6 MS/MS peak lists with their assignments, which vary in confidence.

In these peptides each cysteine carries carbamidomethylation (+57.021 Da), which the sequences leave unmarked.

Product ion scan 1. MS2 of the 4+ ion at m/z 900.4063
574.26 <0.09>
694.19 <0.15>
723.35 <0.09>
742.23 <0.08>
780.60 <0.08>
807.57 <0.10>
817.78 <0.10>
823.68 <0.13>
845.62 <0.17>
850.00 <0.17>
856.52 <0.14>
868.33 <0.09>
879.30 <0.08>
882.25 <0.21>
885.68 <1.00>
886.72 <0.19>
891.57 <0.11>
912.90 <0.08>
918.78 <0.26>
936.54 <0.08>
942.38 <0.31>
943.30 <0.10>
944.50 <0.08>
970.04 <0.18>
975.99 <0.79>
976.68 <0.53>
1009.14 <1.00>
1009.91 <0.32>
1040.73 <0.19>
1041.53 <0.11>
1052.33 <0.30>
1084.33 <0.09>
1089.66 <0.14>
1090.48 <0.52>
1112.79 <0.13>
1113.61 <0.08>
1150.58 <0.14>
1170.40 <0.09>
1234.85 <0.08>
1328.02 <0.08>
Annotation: {"b5": 574.26, "y15(2+)": 856.52, "y27(3+)": 942.38, "y29(3+)": 1009.14, "y30(3+)": 1052.33, "y20(2+) or y31-H2O(3+)": 1084.33, "y31(3+)": 1090.48, "y10": 1150.58, "y22(2+)": 1170.40, "y23(2+)": 1234.85, "y25(2+)": 1328.02}
Call: DSQNEVTAVSVEDGSPSQGHTQ(deam)GHTETPEPVYSK, probability 45% or DSQNEVTAVSVEDGSPSQ(deam)GHTQGHTETPEPVYSK, probability 25%
The peaks do not settle the modification site.

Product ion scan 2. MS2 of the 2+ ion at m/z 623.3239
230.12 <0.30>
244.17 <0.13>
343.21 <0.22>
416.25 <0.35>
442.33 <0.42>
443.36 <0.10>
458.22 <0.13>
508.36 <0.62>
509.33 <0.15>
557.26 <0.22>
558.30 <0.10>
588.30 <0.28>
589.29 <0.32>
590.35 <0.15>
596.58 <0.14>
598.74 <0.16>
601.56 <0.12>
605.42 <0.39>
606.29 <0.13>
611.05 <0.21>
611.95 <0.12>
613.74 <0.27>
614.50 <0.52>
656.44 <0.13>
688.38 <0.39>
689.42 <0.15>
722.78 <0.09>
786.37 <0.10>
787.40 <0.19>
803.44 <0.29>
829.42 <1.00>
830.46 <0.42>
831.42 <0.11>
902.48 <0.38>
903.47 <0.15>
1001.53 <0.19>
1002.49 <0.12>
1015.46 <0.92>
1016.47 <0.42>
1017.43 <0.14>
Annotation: {"b2": 244.17, "b3": 343.21, "y4": 442.33, "y4 isotope": 443.36, "b4": 458.22, "b5": 557.26, "b5 isotope": 558.30, "y5": 589.29, "y5 isotope": 590.35, "parent-H2O(2+)": 613.74, "b6": 656.44, "y6": 688.38, "y6 isotope": 689.42, "b7-NH3": 786.37, "y7": 787.40, "b7": 803.44, "y8": 902.48, "y8 isotope": 903.47, "y9": 1001.53, "y9 isotope": 1002.49}
Call: NEVDVVM(ox)PGLR picked at isotope +1, probability 99%

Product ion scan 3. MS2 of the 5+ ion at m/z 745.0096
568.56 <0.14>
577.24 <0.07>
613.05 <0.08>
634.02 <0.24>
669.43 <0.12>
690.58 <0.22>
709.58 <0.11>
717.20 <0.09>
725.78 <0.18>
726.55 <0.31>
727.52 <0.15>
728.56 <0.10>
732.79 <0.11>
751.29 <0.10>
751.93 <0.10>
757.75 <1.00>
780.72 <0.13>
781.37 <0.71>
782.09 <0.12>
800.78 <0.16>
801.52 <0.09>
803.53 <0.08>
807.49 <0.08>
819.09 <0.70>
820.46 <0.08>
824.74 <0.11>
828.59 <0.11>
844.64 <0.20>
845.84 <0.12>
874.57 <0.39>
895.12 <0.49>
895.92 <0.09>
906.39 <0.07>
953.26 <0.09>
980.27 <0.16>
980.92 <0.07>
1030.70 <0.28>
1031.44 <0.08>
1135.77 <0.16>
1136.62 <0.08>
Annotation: {"b11(2+)": 577.24, "b12(2+)": 634.02, "b13(2+)": 690.58, "y21(3+)": 757.75, "y22(3+)": 781.37, "y23(3+)": 819.09, "y15(2+)": 844.64, "y25(3+) or y16(2+)": 895.12, "y18(2+)": 980.27, "y19(2+)": 1030.70, "y21(2+)": 1135.77}
Call: IINAVDVANKDLLAPITGITSVPSFHKIESDLSNK picked at isotope +1, probability 65% or IINAVDVAN(deam)KDLLAPITGITSVPSFHKIESDLSNK, probability 10% or IIN(deam)AVDVANKDLLAPITGITSVPSFHKIESDLSNK, probability 5% or IINAVDVANKDLLAPITGITSVPSFHKIESDLSN(deam)K, probability 5%
The 1 Da shift has two readings: isotope or deamidation.

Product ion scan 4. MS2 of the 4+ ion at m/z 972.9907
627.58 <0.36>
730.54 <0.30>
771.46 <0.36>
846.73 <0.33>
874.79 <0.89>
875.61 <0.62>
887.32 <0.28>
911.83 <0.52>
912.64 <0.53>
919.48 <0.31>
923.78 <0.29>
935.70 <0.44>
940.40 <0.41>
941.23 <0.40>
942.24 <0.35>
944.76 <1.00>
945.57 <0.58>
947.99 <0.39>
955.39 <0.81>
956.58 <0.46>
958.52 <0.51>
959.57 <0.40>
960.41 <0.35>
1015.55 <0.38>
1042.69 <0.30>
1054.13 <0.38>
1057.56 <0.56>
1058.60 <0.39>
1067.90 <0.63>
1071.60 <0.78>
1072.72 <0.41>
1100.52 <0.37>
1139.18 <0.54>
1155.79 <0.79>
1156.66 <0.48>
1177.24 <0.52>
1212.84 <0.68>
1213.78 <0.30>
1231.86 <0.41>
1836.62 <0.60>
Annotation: {"y18(3+) or b11(2+)": 627.58, "y24(3+) or y16(2+)": 846.73, "y8-H2O": 887.32, "b8 or y18(2+)": 940.40, "y22(2+)": 1155.79, "y23(2+)": 1212.84}
Call: ELPDEDKIELAVINPAYVMGPVIN(deam)GSMSTSSEVVKR, probability 50%

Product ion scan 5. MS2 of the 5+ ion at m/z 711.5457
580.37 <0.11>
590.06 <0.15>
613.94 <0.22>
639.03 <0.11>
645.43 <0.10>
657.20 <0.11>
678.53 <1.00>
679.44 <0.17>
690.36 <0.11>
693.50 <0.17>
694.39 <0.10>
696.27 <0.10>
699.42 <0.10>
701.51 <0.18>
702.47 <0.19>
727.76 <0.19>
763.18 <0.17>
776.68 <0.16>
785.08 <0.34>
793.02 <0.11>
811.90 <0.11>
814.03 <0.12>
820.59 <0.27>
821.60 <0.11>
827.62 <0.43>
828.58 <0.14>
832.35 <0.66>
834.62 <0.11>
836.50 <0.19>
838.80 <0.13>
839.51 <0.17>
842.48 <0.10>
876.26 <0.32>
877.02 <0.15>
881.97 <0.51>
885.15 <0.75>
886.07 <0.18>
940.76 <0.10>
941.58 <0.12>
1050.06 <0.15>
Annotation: {"b6": 645.43, "y12(2+)": 678.53, "y6-H2O": 699.42, "y14(2+)": 785.08, "b14(2+)": 793.02, "y15(2+)": 820.59, "b15(2+) or y7-H2O": 836.50, "y16(2+)": 885.15, "y17(2+)": 941.58, "b19(2+)": 1050.06}
Call: DLGM(ox)LVHEQGEMLDSIEANVETTAVHVEEGRK picked at isotope +1, probability 50% or DLGMLVHEQGEM(ox)LDSIEANVETTAVHVEEGRK picked at isotope +1, probability 40%
The peaks do not settle the modification site.

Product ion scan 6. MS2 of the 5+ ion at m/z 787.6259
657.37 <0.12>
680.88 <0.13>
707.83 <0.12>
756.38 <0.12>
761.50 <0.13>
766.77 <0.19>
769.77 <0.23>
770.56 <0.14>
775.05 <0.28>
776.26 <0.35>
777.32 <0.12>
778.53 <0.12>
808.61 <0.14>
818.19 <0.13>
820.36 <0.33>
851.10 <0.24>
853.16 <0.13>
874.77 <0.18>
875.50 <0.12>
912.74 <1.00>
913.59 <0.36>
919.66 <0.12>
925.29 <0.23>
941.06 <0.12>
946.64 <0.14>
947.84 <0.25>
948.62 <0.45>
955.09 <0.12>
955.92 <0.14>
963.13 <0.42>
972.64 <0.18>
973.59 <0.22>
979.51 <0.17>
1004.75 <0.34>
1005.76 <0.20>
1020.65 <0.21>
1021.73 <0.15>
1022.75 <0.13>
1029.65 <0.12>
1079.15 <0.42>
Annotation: {"b6": 657.37, "y19(2+)": 1004.75}
Call: NTTQLVLTQAEIAVEGSGLLAPQTIDISSPIKPGDEVK picked at isotope +1, probability 60% or NTTQLVLTQAEIAVEGSGLLAPQ(deam)TIDISSPIKPGDEVK, probability 15% or NTTQLVLTQ(deam)AEIAVEGSGLLAPQTIDISSPIKPGDEVK, probability 10%
The 1 Da shift has two readings: isotope or deamidation.

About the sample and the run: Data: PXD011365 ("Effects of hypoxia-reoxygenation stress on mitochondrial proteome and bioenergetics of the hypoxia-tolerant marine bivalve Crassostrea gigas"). The sample is from Magallana gigas. For digestion, trypsin was used. Fragments were measured at unit resolution, so match them within 0.5 m/z.